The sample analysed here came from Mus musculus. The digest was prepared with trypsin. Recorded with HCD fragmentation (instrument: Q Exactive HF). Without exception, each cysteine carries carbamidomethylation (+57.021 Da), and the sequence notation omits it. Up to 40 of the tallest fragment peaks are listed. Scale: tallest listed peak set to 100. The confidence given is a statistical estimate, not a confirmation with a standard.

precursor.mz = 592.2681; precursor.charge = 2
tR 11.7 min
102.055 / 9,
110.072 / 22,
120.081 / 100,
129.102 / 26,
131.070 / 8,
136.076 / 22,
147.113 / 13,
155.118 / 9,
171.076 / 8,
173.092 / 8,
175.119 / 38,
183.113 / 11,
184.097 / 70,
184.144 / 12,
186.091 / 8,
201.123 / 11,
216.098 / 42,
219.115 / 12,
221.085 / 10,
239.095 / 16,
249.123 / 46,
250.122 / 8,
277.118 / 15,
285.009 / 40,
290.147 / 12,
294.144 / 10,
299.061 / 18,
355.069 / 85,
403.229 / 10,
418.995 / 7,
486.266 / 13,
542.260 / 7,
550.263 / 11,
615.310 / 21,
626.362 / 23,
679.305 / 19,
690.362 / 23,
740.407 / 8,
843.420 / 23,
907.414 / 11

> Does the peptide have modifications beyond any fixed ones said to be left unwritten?
Yes. Modification entry: succinylation on K3 and oxidation on M5.

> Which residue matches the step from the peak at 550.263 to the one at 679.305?
The spacing of 129.042 matches glutamate (E), whose residue mass is 129.043.

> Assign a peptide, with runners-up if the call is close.
FEK(succ)EM(ox)IDR (near certain, 99%)

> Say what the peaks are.
m/z 120.081: imm. F
m/z 249.123: a2
m/z 175.119: y1
m/z 843.420: y6-CH4SO
m/z 615.310: y5-CH4SO
m/z 679.305: y5
m/z 277.118: b2
m/z 486.266: y4-CH4SO
m/z 290.147: y2
m/z 550.263: y4
m/z 907.414: y6
m/z 403.229: y3
m/z 102.055: imm. E

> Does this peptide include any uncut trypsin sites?
None.

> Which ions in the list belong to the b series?
b2.

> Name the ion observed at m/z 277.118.
At m/z 277.118 the ion is b2, which denotes the first 2 residues (FE), charge 1+.